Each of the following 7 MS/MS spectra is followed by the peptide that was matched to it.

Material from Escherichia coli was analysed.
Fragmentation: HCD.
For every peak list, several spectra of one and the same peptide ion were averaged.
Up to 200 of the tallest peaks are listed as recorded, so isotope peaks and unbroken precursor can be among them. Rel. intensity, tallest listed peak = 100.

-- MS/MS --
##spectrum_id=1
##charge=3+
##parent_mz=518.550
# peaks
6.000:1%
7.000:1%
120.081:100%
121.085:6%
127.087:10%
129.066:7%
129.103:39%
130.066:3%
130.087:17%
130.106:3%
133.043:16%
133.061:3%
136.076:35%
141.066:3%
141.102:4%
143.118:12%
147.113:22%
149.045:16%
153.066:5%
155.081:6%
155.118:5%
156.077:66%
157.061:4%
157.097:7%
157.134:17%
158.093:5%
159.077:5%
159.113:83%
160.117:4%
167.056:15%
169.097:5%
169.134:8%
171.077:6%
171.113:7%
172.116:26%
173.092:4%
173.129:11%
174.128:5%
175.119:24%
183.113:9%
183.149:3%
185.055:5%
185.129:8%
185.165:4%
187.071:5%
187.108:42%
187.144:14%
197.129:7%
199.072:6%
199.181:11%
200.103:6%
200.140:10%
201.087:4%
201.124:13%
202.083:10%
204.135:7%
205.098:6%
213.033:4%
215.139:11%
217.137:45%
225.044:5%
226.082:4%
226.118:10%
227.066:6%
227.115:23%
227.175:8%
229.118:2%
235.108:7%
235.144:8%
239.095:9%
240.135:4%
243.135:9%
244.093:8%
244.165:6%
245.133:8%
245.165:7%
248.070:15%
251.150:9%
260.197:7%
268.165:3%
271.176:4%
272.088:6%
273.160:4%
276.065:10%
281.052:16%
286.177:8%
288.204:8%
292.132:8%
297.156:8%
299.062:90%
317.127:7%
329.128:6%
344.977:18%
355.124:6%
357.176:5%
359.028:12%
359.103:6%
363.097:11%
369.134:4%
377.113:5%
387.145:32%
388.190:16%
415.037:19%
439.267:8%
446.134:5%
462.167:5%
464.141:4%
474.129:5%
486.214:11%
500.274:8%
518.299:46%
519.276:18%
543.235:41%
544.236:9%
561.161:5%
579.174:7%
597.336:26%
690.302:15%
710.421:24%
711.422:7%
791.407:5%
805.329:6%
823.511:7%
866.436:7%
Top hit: SVVSC[Carbamidomethyl]DTDFGVC[Carbamidomethyl]AH
P(correct): 99%
Alternative assignments: n/a
Monoisotopic mass: 1552.6286 Da
Bond coverage: 9 of 13
Order not shown by the fragments: S1-V2, S4-T7
Peaks accounted for: 156.077 [y1] | 227.115 [y2] | 387.145 [y3] | 486.214 [y4] | 543.235 [y5] | 690.302 [y6] | 805.329 [y7] | 187.108 [b2] | 286.177 [b3] | 369.134 [y3-H2O] | 169.097 [b2-H2O] | 268.165 [b3-H2O] | 159.113 [a2] | 317.127 [GVC[Carbamidomethyl] internal] | 359.103 [C[Carbamidomethyl]DT-H2O internal] | 363.097 [SC[Carbamidomethyl]D internal] | 377.113 [C[Carbamidomethyl]DT internal] | 462.167 [VSC[Carbamidomethyl]D internal] | 464.141 [SC[Carbamidomethyl]DT internal] | 120.081 [F immonium] | 133.043 [C(cam) immonium] | 121.085 [F immonium isotope] | 160.117 [a2 isotope] | 544.236 [y5 isotope]

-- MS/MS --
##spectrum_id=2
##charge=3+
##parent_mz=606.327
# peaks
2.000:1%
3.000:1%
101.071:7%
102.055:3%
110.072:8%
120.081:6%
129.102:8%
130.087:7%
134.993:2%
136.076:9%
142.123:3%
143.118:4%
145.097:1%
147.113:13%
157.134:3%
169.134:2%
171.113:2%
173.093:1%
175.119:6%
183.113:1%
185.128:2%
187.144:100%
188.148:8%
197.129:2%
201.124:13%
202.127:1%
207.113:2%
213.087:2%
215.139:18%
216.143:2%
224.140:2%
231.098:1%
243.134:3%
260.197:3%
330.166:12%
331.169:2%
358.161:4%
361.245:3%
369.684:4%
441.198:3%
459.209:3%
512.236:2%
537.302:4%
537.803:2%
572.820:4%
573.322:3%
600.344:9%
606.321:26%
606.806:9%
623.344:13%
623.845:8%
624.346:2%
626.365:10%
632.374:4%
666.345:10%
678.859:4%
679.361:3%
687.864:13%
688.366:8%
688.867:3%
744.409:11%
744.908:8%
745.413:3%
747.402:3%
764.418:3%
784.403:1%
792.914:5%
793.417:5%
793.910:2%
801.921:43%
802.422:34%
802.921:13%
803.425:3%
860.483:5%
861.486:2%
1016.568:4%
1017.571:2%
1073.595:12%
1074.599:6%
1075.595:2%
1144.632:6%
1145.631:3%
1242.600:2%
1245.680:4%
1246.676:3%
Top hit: TIDLETAGGVIDRDTIK
P(correct): 99%
Alternative assignments: n/a
Monoisotopic mass: 1815.9578 Da
Bond coverage: 13 of 16
Order not shown by the fragments: T1-I2, G9-V10, R13-D14
Peaks accounted for: 147.113 [y1] | 260.197 [y2] | 361.245 [y3] | 632.374 [y5] | 747.402 [y6] | 860.483 [y7] | 1016.568 [y9] | 1073.595 [y10] | 537.302 [y10(2+)] | 1144.632 [y11] | 572.820 [y11(2+)] | 1245.680 [y12] | 623.344 [y12(2+)] | 687.864 [y13(2+)] | 744.409 [y14(2+)] | 801.921 [y15(2+)] | 215.139 [b2] | 330.166 [b3] | 129.102 [y1-H2O] | 130.087 [y1-NH3] | 678.859 [y13-H2O(2+)] | 792.914 [y15-H2O(2+)] | 197.129 [b2-H2O] | 187.144 [a2] | 606.321 [parent(3+)] | 145.097 [TA-CO internal] | 173.093 [TA internal] | 213.087 [ET-H2O internal] | 231.098 [ET internal] | 243.134 [LE internal] | 358.161 [DLE internal] | 459.209 [DLET internal] | 102.055 [E immonium] | 188.148 [a2 isotope] | 216.143 [b2 isotope] | 331.169 [b3 isotope] | 537.803 [y10(2+) isotope] | 573.322 [y11(2+) isotope] | 623.845 [y12(2+) isotope] | 624.346 [y12(2+) 2nd isotope] | 679.361 [y13-H2O(2+) isotope] | 688.366 [y13(2+) isotope] | 688.867 [y13(2+) 2nd isotope] | 744.908 [y14(2+) isotope] | 745.413 [y14(2+) 2nd isotope] | 793.417 [y15-H2O(2+) isotope] | 793.910 [y15-H2O(2+) 2nd isotope] | 802.422 [y15(2+) isotope] | 802.921 [y15(2+) 2nd isotope] | 803.425 [y15(2+) 3rd isotope] | 861.486 [y7 isotope] | 1017.571 [y9 isotope] | 1074.599 [y10 isotope] | 1075.595 [y10 2nd isotope] | 1145.631 [y11 isotope] | 1246.676 [y12 isotope]

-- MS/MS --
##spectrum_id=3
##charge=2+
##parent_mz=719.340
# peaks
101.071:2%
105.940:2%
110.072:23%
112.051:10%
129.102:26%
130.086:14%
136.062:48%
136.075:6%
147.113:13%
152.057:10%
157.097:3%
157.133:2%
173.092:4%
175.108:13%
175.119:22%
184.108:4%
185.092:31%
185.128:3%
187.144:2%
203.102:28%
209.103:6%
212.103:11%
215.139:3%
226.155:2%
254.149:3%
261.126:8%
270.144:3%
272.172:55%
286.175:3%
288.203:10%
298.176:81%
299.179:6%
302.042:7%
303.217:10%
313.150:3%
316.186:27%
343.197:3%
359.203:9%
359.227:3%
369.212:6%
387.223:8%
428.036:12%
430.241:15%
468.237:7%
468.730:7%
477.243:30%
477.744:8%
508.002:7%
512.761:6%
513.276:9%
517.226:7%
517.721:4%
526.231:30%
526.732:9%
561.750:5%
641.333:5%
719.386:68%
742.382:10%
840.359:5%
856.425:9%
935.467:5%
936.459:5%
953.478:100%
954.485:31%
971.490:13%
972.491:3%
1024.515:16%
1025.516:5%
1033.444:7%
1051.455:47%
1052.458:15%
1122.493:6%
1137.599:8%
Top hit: TTLAPNTQT[Phospho]ASPR
P(correct): 90%
Alternative assignments: n/a
Monoisotopic mass: 1436.6661 Da
Bond coverage: 8 of 12
Order not shown by the fragments: P5-N6, T7-T9
Peaks accounted for: 175.119 [y1] | 272.172 [y2] | 359.203 [y3] | 430.241 [y4] | 840.359 [y7] | 1051.455 [y9] | 526.231 [y9(2+)] | 1122.493 [y10] | 561.750 [y10(2+)] | 203.102 [b2] | 316.186 [b3] | 387.223 [b4] | 513.276 [y5-H3PO4] | 641.333 [y6-H3PO4] | 742.382 [y7-H3PO4] | 856.425 [y8-H3PO4] | 953.478 [y9-H3PO4] | 1033.444 [y9-H2O] | 477.243 [y9-H3PO4(2+)] | 517.226 [y9-H2O(2+)] | 517.721 [y9-NH3(2+)] | 1024.515 [y10-H3PO4] | 512.761 [y10-H3PO4(2+)] | 1137.599 [y11-H3PO4] | 185.092 [b2-H2O] | 298.176 [b3-H2O] | 369.212 [b4-H2O] | 175.108 [a2] | 359.227 [a4] | 157.133 [LA-CO internal] | 184.108 [PN-CO internal] | 185.128 [LA internal] | 187.144 [TL-CO internal] | 212.103 [PN internal] | 215.139 [TL internal] | 286.175 [TLA internal] | 313.150 [PNT internal] | 101.071 [Q immonium] | 299.179 [b3-H2O isotope] | 477.744 [y9-H3PO4(2+) isotope] | 526.732 [y9(2+) isotope] | 954.485 [y9-H3PO4 isotope] | 1025.516 [y10-H3PO4 isotope] | 1052.458 [y9 isotope]

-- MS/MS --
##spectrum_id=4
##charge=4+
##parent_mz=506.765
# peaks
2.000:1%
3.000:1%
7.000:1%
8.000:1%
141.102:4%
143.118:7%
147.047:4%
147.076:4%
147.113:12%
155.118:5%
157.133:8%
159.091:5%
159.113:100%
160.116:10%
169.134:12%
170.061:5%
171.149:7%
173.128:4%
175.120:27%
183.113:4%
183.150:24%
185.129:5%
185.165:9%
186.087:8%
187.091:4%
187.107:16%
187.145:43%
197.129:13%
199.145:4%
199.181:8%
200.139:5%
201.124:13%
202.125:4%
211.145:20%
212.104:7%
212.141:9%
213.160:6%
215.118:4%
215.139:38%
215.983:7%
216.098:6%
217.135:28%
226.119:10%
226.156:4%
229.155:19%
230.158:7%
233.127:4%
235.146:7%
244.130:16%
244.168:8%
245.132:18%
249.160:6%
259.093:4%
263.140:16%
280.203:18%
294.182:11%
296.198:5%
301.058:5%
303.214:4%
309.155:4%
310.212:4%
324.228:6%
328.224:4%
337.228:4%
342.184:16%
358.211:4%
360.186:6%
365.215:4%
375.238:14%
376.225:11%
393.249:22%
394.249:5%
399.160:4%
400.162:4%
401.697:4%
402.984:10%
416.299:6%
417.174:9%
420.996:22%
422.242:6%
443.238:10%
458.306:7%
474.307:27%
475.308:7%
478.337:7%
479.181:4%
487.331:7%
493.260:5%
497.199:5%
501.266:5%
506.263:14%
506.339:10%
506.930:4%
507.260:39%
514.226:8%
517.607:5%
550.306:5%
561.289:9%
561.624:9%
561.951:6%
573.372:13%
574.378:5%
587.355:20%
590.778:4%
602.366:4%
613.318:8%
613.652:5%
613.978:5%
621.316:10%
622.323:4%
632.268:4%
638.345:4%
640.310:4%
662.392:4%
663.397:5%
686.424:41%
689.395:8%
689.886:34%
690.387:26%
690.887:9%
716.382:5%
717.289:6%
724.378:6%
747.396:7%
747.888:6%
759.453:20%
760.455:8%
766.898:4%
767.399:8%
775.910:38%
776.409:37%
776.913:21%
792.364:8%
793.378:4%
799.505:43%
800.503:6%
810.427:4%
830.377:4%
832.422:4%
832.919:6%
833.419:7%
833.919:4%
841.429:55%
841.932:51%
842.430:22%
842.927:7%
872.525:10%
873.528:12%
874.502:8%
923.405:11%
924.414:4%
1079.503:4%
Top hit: SVGVMGDGRKYDWVVSLR
P(correct): 99%
Alternative assignments: n/a
Monoisotopic mass: 2023.0309 Da
Bond coverage: 11 of 17
Order not shown by the fragments: S1-V2, G8-D12, S16-L17
Peaks accounted for: 175.120 [y1] | 375.238 [y3] | 474.307 [y4] | 573.372 [y5] | 759.453 [y6] | 689.886 [y11(2+)] | 747.396 [y12(2+)] | 775.910 [y13(2+)] | 517.607 [y13(3+)] | 841.429 [y14(2+)] | 561.289 [y14(3+)] | 613.318 [y16(3+)] | 187.107 [b2] | 244.130 [b3] | 358.211 [y3-NH3] | 767.399 [y13-NH3(2+)] | 832.422 [y14-H2O(2+)] | 832.919 [y14-NH3(2+)] | 226.119 [b3-H2O] | 159.113 [a2] | 159.091 [W immonium] | 160.116 [a2 isotope] | 475.308 [y4 isotope] | 561.624 [y14(3+) isotope] | 561.951 [y14(3+) 2nd isotope] | 574.378 [y5 isotope] | 613.652 [y16(3+) isotope] | 613.978 [y16(3+) 2nd isotope] | 690.387 [y11(2+) isotope] | 690.887 [y11(2+) 2nd isotope] | 747.888 [y12(2+) isotope] | 760.455 [y6 isotope] | 776.409 [y13(2+) isotope] | 776.913 [y13(2+) 2nd isotope] | 833.419 [y14-NH3(2+) isotope] | 833.919 [y14-NH3(2+) 2nd isotope] | 841.932 [y14(2+) isotope] | 842.430 [y14(2+) 2nd isotope] | 842.927 [y14(2+) 3rd isotope]

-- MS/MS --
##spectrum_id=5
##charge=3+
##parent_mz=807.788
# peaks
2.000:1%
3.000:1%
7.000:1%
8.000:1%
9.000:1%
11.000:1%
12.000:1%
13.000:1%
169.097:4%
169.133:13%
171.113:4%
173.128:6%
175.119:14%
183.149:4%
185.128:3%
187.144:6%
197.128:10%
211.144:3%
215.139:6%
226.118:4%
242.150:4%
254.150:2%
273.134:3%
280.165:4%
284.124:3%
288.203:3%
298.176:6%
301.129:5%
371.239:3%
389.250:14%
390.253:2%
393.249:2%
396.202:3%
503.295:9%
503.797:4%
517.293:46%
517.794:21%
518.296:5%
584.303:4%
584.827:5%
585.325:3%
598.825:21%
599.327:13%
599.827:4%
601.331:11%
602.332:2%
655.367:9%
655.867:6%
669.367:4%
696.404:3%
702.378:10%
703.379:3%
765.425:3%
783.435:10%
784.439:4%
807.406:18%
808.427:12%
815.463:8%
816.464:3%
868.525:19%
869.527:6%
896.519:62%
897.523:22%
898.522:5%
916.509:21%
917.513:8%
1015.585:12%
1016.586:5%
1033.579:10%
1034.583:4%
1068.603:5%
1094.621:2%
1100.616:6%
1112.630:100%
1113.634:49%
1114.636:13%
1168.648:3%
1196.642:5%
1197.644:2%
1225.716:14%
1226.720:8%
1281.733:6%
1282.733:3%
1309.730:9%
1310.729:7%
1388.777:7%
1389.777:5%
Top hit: TLRPVESIHYLPVTLTPDTLR
P(correct): 99%
Alternative assignments: n/a
Monoisotopic mass: 2420.3427 Da
Bond coverage: 16 of 20
Order not shown by the fragments: T1-L2, P4-E6, P17-D18
Peaks accounted for: 175.119 [y1] | 288.203 [y2] | 389.250 [y3] | 601.331 [y5] | 702.378 [y6] | 815.463 [y7] | 916.509 [y8] | 1015.585 [y9] | 1112.630 [y10] | 1225.716 [y11] | 1388.777 [y12] | 215.139 [b2] | 371.239 [b3] | 696.404 [b6] | 783.435 [b7] | 896.519 [b8] | 1033.579 [b9] | 517.293 [b9(2+)] | 1196.642 [b10] | 598.825 [b10(2+)] | 1309.730 [b11] | 655.367 [b11(2+)] | 584.303 [y5-NH3] | 1094.621 [y10-H2O] | 197.128 [b2-H2O] | 765.425 [b7-H2O] | 187.144 [a2] | 868.525 [a8] | 1168.648 [a10] | 1281.733 [a11] | 183.149 [LP-CO internal] | 211.144 [LP internal] | 273.134 [HY-CO internal] | 280.165 [PVT-H2O internal] | 298.176 [PVT internal] | 301.129 [HY internal] | 390.253 [y3 isotope] | 517.794 [b9(2+) isotope] | 518.296 [b9(2+) 2nd isotope] | 599.327 [b10(2+) isotope] | 599.827 [b10(2+) 2nd isotope] | 602.332 [y5 isotope] | 655.867 [b11(2+) isotope] | 703.379 [y6 isotope] | 784.439 [b7 isotope] | 816.464 [y7 isotope] | 869.527 [a8 isotope] | 897.523 [b8 isotope] | 898.522 [b8 2nd isotope] | 917.513 [y8 isotope] | 1016.586 [y9 isotope] | 1034.583 [b9 isotope] | 1113.634 [y10 isotope] | 1114.636 [y10 2nd isotope] | 1197.644 [b10 isotope] | 1226.720 [y11 isotope] | 1282.733 [a11 isotope] | 1310.729 [b11 isotope] | 1389.777 [y12 isotope]

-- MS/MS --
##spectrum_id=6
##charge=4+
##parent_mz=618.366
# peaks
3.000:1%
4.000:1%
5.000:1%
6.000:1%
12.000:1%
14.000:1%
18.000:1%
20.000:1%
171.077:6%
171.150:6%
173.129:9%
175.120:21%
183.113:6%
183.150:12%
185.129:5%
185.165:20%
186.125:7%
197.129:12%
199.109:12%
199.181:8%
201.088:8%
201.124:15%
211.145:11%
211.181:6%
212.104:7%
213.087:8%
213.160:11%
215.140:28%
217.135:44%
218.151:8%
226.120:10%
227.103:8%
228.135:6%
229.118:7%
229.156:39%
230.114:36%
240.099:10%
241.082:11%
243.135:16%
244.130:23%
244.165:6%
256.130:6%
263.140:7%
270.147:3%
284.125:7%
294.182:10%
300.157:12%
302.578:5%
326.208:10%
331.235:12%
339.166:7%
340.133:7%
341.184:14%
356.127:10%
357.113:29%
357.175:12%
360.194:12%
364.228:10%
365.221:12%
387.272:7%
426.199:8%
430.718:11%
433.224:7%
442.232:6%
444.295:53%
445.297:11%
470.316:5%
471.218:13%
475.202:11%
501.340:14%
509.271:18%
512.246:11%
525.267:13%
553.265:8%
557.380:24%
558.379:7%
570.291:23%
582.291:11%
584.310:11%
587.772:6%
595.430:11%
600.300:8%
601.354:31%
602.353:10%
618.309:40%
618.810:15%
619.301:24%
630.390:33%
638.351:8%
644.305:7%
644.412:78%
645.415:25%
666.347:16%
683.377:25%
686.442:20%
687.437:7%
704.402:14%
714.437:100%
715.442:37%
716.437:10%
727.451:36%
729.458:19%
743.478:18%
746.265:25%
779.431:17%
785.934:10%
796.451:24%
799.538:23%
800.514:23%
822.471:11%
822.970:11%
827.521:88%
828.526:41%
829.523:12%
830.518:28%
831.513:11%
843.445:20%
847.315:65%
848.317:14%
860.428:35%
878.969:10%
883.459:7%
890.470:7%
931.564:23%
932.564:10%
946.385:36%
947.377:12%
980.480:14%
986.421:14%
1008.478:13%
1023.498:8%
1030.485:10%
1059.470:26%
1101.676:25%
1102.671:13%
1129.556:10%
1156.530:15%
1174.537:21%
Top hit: SRIIMLIPTGTSVGLTSVSLGVIR
P(correct): 99%
Alternative assignments: n/a
Monoisotopic mass: 2469.4353 Da
Bond coverage: 13 of 23
Order not shown by the fragments: S1-I4, P8-V13, G14-L15, V22-I23
Peaks accounted for: 175.120 [y1] | 387.272 [y3] | 444.295 [y4] | 557.380 [y5] | 644.412 [y6] | 743.478 [y7] | 830.518 [y8] | 931.564 [y9] | 1101.676 [y11] | 822.471 [y17(2+)] | 470.316 [b4] | 601.354 [b5] | 714.437 [b6] | 827.521 [b7] | 686.442 [a6] | 226.120 [SVG-H2O internal] | 244.130 [SVG internal] | 256.130 [PTG internal] | 357.175 [PTGT internal] | 445.297 [y4 isotope] | 558.379 [y5 isotope] | 602.353 [b5 isotope] | 645.415 [y6 isotope] | 687.437 [a6 isotope] | 715.442 [b6 isotope] | 716.437 [b6 2nd isotope] | 822.970 [y17(2+) isotope] | 828.526 [b7 isotope] | 829.523 [b7 2nd isotope] | 831.513 [y8 isotope] | 932.564 [y9 isotope] | 1102.671 [y11 isotope]

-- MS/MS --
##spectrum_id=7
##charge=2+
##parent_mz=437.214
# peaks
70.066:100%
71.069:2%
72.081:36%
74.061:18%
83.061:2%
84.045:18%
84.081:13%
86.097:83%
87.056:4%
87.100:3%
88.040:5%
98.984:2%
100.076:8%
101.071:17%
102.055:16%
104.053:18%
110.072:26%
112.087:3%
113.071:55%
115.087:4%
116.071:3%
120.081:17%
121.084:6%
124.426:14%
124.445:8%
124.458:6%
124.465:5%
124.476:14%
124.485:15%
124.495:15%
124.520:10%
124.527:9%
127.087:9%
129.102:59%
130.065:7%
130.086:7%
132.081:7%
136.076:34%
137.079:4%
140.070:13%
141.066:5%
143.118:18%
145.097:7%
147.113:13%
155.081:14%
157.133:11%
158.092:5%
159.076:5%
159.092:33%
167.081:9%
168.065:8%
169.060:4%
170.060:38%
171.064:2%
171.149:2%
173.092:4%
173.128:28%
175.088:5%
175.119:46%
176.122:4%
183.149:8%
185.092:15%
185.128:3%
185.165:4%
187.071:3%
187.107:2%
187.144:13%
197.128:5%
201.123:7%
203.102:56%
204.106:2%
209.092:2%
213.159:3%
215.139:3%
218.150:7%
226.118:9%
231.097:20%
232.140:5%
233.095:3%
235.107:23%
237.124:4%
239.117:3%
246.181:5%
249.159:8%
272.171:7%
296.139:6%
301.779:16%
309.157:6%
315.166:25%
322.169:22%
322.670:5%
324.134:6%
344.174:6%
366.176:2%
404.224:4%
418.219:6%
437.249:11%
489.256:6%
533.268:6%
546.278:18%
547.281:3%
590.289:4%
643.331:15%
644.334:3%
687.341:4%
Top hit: TEPGAWGR
P(correct): 99%
Alternative assignments: n/a
Monoisotopic mass: 872.4141 Da
Bond coverage: 6 of 7
Order not shown by the fragments: T1-E2
Peaks accounted for: 175.119 [y1] | 232.140 [y2] | 418.219 [y3] | 489.256 [y4] | 546.278 [y5] | 643.331 [y6] | 322.169 [y6(2+)] | 231.097 [b2] | 158.092 [y1-NH3] | 74.061 [a1] | 203.102 [a2] | 226.118 [PGA internal] | 70.066 [P immonium] | 84.045 [E-H2O immonium] | 102.055 [E immonium] | 112.087 [R-NH3 immonium] | 159.092 [W immonium] | 71.069 [P immonium isotope] | 176.122 [y1 isotope] | 204.106 [a2 isotope] | 322.670 [y6(2+) isotope] | 547.281 [y5 isotope] | 644.334 [y6 isotope]